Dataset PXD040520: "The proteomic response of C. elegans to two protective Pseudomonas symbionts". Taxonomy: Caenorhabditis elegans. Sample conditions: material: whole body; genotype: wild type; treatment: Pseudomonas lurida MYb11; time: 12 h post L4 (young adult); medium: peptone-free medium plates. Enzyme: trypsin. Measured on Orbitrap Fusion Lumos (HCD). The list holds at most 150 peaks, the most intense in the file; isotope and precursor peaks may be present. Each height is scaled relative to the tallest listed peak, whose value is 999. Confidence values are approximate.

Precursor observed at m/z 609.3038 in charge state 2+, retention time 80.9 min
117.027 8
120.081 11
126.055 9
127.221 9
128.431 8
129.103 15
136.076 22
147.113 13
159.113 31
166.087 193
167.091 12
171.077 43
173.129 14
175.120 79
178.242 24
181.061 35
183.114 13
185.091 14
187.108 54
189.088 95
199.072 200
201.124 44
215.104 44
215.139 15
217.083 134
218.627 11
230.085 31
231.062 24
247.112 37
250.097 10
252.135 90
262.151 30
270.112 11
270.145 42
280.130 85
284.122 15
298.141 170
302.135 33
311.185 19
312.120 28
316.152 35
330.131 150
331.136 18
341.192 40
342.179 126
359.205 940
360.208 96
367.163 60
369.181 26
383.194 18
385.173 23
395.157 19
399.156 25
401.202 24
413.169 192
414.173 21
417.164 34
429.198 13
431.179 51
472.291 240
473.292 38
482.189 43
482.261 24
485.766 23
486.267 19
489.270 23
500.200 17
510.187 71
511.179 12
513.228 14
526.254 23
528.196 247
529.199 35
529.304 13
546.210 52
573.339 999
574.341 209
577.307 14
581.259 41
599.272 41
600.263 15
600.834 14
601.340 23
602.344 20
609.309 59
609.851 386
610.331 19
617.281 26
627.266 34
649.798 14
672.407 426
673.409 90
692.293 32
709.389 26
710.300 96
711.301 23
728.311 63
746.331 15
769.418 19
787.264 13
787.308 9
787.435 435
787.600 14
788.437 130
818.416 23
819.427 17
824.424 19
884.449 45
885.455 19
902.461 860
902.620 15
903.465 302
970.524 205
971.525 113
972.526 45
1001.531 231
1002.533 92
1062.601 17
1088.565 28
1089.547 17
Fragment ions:
* 175.120 = y1
* 262.151 = y2
* 359.205 = y3
* 472.291 = y4
* 573.339 = y5
* 672.407 = y6
* 787.435 = y7
* 902.461 = y8
* 1001.531 = y9
* 1088.565 = y10
* 217.083 = b2
* 316.152 = b3
* 431.179 = b4
* 546.210 = b5
* 746.331 = b7
* 341.192 = y3-H2O
* 342.179 = y3-NH3
* 769.418 = y7-H2O
* 884.449 = y8-H2O
* 199.072 = b2-H2O
* 298.141 = b3-H2O
* 413.169 = b4-H2O
* 528.196 = b5-H2O
* 627.266 = b6-H2O
* 728.311 = b7-H2O
* 189.088 = a2
* 609.309 = precursor^2
* 159.113 = internal-SV-CO
* 173.129 = internal-VT-CO
* 183.114 = internal-VT-H2O
* 185.091 = internal-PS
* 187.108 = internal-SV
* 201.124 = internal-VT
* 215.104 = internal-VD
* 215.139 = internal-TI
* 231.062 = internal-DD
* 302.135 = internal-SVD
* 330.131 = internal-VDD
* 417.164 = internal-SVDD
* 429.198 = internal-VDDV
* 331.136 = internal-VDD isotope
* 360.208 = y3 isotope
* 414.173 = b4-H2O isotope
* 473.292 = y4 isotope
* 529.199 = b5-H2O isotope
* 574.341 = y5 isotope
* 673.409 = y6 isotope
* 788.437 = y7 isotope
* 885.455 = y8-H2O isotope
* 903.465 = y8 isotope
* 1002.533 = y9 isotope
Candidates:
  ESVDDVTIPSR - 99%
Mods: none
Theoretical neutral mass: 1216.5935 Da
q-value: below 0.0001
Organism: Caenorhabditis elegans
Measured neutral mass: 1216.593 Da
Order not fixed by the main ion series: none